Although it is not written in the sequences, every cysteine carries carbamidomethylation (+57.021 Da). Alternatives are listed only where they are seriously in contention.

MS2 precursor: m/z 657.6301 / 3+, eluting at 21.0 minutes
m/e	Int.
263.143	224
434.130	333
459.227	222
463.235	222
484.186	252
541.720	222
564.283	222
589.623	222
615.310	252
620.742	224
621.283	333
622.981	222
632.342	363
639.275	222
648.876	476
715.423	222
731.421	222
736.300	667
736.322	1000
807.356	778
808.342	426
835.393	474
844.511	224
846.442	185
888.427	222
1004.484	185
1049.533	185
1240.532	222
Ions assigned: 263.143 b2, 434.130 int. DASC, 463.235 y4, 484.186 y9 2+, 564.283 y5, 615.310 b6-NH3, 620.742 y12 2+, 621.283 y6, 632.342 b6, 731.421 b7, 736.322 y7, 807.356 y8, 846.442 b8, 1004.484 b10, 1240.532 y12
Peptide matches:
- YVGQLAVDASCADGTNSSR [99%]
Modified residues: only the fixed ones | Calculated mass: 1969.8800 Da | Share of listed intensity explained: 56% | Bond coverage: 10 of 18 | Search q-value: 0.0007 | Neutral mass: 1969.868 Da

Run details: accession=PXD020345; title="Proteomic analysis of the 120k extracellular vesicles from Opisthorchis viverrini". The origin of the sample is Opisthorchis viverrini. The sample: material: 120k extracellular vesicles from adult worm excretory/secretory products; medium: RPMI 1640 with 1% glucose; extract: intravesicular cargo proteins (sonication release); fraction: gel slice 2. Digestion was done with trypsin. Run on TripleTOF 6600.